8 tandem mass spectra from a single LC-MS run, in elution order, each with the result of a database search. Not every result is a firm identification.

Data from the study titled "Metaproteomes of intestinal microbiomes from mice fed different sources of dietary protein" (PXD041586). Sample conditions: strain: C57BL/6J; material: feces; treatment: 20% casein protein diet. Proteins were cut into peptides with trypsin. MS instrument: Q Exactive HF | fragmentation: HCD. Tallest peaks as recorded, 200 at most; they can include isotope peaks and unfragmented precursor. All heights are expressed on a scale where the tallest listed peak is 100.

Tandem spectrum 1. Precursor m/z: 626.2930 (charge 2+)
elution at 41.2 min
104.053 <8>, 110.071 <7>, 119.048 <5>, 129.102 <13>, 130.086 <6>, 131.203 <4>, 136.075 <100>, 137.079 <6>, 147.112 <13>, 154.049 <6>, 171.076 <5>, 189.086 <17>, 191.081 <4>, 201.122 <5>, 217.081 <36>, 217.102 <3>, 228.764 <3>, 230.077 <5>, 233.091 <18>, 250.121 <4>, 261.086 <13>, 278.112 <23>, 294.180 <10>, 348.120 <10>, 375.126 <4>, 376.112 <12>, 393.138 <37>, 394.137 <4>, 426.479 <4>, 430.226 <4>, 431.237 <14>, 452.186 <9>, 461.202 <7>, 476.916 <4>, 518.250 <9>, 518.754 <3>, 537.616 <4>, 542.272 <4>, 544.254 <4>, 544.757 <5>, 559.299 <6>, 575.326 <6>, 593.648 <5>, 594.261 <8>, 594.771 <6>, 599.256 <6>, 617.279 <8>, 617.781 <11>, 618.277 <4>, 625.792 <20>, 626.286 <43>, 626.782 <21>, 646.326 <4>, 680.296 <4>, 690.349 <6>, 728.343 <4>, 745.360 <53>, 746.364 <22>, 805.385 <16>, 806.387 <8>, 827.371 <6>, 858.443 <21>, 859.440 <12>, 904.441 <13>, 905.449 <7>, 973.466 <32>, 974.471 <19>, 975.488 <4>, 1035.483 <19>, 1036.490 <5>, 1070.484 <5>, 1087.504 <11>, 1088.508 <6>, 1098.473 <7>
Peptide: SEMVDDNWKK
Assignment confidence: medium
What each peak is: 104.053 -> imm M | 129.102 -> y1-H2O | 130.086 -> y1-NH3 | 147.112 -> y1 | 189.086 -> a2 | 217.081 -> b2 | 348.120 -> b3 | 518.250 -> y8 2+ | 518.754 -> y8 2+ 13C | 575.326 -> y4 | 617.279 -> p-H2O 2+ | 617.781 -> p-NH3 2+ | 626.286 -> p 2+ | 626.782 -> p 2+ 13C | 690.349 -> y5 | 805.385 -> y6 | 806.387 -> y6 13C | 904.441 -> y7 | 905.449 -> y7 13C | 1035.483 -> y8 | 1036.490 -> y8 13C

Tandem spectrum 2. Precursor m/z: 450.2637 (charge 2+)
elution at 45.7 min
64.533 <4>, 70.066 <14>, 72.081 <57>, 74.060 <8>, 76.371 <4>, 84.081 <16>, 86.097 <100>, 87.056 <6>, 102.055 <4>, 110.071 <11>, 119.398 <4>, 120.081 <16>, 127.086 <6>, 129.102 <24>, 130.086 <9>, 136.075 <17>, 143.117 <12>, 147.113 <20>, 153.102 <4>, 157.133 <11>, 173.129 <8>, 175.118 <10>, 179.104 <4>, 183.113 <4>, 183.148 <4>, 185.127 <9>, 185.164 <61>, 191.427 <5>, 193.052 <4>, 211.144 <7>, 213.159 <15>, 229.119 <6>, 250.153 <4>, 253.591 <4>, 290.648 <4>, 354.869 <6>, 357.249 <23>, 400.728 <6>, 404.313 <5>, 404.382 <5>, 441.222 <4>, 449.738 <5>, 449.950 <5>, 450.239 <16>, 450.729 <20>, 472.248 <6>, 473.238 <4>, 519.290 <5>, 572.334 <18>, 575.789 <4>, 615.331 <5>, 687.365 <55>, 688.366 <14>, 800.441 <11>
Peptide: VLDSGAPIK
Assignment confidence: fairly high
Molecular formula: C40H70N10O13 | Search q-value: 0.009 | Protein match: ATP synthase F(1) complex catalytic subunit beta, mitochondrial (Atp5f1b, P56480) | Stretches of unproven order: S4-A6, P7-I8
What each peak is: 70.066 -> imm P | 72.081 -> imm V | 84.081 -> imm K-NH3 | 86.097 -> imm L/I | 129.102 -> y1-H2O | 130.086 -> y1-NH3 | 147.113 -> y1 | 183.148 -> internal PI-CO | 185.164 -> a2 | 211.144 -> internal PI | 213.159 -> b2 | 229.119 -> internal LD | 357.249 -> y3 | 400.728 -> y8 2+ | 572.334 -> y6 | 687.365 -> y7 | 688.366 -> y7 13C | 800.441 -> y8

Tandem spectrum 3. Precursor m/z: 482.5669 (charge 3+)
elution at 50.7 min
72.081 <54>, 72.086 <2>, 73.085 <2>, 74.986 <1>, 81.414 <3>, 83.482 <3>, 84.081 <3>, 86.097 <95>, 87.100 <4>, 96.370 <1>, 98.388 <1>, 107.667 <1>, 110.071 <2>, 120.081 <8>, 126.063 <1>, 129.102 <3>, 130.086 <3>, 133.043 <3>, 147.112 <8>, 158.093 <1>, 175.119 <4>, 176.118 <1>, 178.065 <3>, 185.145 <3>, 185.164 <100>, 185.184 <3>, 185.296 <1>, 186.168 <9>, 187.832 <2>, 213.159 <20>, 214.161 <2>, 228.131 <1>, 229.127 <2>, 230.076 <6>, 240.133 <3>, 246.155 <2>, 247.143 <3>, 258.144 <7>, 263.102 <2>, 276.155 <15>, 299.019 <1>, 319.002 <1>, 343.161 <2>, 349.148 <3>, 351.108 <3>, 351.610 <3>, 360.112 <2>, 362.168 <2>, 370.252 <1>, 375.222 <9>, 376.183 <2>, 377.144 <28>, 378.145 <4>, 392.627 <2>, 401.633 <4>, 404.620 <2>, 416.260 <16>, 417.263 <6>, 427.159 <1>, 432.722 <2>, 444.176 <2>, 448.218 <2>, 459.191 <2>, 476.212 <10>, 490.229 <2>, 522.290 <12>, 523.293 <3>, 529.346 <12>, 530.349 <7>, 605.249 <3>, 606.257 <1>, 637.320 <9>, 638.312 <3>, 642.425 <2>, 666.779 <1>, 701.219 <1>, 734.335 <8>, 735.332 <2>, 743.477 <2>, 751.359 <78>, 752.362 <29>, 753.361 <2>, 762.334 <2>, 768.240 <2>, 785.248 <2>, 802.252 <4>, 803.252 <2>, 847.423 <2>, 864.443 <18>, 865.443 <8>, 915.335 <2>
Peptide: VFDYGLDSSSVEK
Assignment confidence: low
What each peak is: 72.081 -> imm V | 73.085 -> imm V 13C | 84.081 -> imm K-NH3 | 86.097 -> imm L/I | 87.100 -> imm L/I 13C | 120.081 -> imm F | 129.102 -> y1-H2O | 130.086 -> y1-NH3 | 147.112 -> y1 | 247.143 -> b2 | 258.144 -> y2-H2O | 263.102 -> internal FD | 276.155 -> y2 | 362.168 -> b3 | 375.222 -> y3 | 376.183 -> y7 2+ | 432.722 -> y8 2+ | 751.359 -> y7 | 752.362 -> y7 13C | 753.361 -> y7 13C2 | 864.443 -> y8 | 865.443 -> y8 13C
Probably mixed in: C[+57.0215]C[+57.0215]QHDTILGIAR [z=3] - 175.119 -> y1 | 246.155 -> y2 | 416.260 -> y4 | 529.346 -> y5 | 642.425 -> y6 | 743.477 -> y7

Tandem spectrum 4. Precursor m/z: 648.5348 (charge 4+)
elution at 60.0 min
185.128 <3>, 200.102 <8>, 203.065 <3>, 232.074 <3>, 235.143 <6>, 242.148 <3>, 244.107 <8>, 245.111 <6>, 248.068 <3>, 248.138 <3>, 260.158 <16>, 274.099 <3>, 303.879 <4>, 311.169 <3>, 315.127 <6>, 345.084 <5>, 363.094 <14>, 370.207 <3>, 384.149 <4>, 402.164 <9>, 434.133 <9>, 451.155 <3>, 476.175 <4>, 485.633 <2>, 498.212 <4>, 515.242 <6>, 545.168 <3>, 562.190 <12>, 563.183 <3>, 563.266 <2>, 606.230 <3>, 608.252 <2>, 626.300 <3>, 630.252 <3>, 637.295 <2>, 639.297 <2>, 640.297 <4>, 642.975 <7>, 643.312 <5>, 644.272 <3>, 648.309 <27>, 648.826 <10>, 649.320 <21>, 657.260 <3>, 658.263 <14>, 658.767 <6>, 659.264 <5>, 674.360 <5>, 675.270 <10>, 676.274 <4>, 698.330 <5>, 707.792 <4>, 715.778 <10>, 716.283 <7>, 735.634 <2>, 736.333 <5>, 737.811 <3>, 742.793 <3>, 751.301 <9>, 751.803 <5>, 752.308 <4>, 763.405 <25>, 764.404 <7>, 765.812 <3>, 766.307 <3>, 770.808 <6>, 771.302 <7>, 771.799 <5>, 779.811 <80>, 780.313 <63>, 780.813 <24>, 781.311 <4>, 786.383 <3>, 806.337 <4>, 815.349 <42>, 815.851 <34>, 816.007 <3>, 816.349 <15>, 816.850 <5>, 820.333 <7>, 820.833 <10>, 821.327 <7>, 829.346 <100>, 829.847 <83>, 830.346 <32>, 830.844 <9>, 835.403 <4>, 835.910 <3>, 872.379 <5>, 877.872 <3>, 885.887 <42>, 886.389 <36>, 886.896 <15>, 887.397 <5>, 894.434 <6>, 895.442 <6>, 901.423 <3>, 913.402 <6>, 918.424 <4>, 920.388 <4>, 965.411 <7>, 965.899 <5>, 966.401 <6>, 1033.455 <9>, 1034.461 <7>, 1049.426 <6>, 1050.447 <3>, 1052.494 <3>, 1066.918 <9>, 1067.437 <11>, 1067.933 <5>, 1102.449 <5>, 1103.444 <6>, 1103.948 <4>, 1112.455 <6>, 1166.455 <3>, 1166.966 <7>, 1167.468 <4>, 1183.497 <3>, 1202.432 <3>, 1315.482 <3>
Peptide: unassigned

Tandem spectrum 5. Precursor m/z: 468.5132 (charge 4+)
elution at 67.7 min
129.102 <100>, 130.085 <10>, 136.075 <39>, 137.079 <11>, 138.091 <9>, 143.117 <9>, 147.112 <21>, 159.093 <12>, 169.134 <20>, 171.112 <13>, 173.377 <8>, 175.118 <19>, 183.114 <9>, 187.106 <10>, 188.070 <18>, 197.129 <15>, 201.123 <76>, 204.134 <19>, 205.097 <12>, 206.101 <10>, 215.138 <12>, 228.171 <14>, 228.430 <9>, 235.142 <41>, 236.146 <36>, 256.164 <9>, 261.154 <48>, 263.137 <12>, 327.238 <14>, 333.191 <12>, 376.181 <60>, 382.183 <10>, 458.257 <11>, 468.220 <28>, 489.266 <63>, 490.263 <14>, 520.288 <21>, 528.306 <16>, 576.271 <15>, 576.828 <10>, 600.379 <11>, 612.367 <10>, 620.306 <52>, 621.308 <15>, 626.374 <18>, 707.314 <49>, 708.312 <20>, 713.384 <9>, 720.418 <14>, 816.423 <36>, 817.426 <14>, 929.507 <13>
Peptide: unknown

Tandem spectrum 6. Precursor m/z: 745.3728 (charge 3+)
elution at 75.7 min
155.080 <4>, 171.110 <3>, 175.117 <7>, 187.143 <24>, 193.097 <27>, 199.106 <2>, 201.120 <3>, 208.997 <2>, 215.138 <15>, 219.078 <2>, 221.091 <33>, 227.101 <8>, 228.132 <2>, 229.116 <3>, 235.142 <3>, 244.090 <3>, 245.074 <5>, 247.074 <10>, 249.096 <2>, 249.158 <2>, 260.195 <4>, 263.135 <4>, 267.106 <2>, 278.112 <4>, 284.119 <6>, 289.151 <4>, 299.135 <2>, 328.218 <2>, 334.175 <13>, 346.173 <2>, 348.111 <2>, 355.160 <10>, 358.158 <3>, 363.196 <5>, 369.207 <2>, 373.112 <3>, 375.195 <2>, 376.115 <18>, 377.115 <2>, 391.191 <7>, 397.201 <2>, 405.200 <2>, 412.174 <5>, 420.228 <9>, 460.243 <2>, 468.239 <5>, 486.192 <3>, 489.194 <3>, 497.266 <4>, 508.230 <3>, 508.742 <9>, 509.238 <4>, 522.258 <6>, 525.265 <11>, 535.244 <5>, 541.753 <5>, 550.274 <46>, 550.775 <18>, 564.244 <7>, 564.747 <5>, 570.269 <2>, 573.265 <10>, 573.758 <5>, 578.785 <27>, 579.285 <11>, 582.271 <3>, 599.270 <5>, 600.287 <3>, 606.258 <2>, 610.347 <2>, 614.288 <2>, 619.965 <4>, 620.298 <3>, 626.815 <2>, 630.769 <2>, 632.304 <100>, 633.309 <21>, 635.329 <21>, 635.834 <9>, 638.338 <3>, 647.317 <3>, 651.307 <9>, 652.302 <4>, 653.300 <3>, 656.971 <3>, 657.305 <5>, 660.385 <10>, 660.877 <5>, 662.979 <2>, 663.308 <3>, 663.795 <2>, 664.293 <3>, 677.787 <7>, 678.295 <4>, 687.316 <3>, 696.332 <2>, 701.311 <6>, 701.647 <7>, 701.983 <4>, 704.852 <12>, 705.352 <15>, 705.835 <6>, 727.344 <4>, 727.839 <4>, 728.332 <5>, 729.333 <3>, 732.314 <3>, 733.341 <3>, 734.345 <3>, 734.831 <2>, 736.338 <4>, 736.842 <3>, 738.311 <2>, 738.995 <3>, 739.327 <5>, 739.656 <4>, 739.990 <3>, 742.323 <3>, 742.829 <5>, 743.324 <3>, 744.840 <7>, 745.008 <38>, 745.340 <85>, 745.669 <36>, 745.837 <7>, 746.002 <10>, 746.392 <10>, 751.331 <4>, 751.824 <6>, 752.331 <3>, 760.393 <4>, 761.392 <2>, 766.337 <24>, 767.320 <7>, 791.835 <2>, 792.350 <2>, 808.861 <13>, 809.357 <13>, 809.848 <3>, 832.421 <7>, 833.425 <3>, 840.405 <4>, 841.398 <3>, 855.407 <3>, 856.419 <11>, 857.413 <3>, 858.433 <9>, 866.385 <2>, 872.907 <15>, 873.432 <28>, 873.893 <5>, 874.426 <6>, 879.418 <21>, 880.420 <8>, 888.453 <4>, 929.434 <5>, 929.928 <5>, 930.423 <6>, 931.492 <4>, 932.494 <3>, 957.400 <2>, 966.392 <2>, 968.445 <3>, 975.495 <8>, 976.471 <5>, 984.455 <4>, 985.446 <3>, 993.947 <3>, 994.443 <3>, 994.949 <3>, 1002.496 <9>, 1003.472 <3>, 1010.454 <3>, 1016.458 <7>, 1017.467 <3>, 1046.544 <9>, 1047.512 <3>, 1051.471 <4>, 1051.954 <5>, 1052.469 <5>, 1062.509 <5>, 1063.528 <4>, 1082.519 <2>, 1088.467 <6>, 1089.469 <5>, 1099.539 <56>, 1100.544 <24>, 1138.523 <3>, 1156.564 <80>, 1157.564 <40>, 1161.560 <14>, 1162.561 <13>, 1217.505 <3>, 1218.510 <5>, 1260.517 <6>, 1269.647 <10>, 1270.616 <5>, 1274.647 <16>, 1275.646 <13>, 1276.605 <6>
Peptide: no confident match
Some peaks fit a peptide that may have been co-isolated: GYLGPEQLPDC[+57.0215]LK [z=2] - 221.091 -> b2 | 260.195 -> y2 | 334.175 -> b3 | 420.228 -> y3 | 632.304 -> y5 | 858.433 -> b8 | 1002.496 -> y8 | 1099.539 -> y9 | 1156.564 -> y10 | 1269.647 -> y11

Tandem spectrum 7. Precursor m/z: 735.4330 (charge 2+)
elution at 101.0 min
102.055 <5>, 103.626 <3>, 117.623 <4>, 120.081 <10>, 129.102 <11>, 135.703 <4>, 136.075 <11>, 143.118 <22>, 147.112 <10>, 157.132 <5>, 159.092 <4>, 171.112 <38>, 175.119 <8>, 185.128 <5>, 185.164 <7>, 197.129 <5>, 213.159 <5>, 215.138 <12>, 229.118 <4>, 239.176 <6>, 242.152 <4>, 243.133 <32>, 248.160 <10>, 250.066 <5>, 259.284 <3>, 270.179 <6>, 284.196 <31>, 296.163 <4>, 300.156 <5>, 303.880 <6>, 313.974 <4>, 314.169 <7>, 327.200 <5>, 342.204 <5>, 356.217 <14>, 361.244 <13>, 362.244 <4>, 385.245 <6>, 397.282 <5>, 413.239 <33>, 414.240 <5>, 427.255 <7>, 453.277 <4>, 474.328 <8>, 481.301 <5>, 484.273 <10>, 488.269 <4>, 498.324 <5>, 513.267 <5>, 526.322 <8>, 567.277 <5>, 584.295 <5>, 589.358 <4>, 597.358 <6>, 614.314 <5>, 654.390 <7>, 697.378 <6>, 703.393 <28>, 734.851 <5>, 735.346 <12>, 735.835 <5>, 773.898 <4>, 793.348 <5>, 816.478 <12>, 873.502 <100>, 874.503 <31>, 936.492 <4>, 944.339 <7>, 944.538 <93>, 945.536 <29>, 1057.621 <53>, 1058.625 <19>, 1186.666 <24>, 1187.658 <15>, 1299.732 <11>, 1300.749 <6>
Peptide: ELVALAEVKEVAAK
Assignment confidence: low
What each peak is: 102.055 -> a1 | 129.102 -> y1-H2O | 143.118 -> internal VA-CO | 147.112 -> y1 | 157.132 -> internal AL-CO | 171.112 -> internal VA | 185.128 -> internal AL | 185.164 -> internal LV-CO | 213.159 -> internal LV | 215.138 -> a2 | 229.118 -> internal EV | 243.133 -> b2 | 284.196 -> internal LVA | 300.156 -> internal AEV | 314.169 -> internal LAE | 342.204 -> b3 | 385.245 -> a4 | 397.282 -> internal LVAL | 413.239 -> b4 | 414.240 -> b4 13C | 498.324 -> a5 | 526.322 -> b5 | 597.358 -> b6 | 873.502 -> y8 | 874.503 -> y8 13C | 944.538 -> y9 | 945.536 -> y9 13C | 1057.621 -> y10 | 1058.625 -> y10 13C

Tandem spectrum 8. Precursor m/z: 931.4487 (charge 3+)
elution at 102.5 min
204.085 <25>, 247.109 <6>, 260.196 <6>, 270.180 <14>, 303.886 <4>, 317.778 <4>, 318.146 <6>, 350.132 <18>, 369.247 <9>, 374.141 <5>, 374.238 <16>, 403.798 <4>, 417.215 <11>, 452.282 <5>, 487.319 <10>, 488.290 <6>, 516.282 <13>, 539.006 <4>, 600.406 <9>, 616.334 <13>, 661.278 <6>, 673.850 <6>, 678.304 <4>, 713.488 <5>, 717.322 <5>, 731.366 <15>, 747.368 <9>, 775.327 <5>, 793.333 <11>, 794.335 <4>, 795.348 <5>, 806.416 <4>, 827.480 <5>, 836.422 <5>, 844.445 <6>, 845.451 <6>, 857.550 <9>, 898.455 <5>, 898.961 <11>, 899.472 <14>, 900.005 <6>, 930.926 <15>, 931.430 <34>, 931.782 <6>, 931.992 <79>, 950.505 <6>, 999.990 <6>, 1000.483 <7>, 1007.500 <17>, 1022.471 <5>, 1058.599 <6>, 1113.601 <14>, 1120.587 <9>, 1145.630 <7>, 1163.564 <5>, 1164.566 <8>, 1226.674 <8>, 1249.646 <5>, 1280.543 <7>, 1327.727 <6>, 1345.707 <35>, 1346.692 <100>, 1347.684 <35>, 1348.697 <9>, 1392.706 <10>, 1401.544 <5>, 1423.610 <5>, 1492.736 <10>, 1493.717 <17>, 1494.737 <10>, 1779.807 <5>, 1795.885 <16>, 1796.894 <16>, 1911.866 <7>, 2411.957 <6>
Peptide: unknown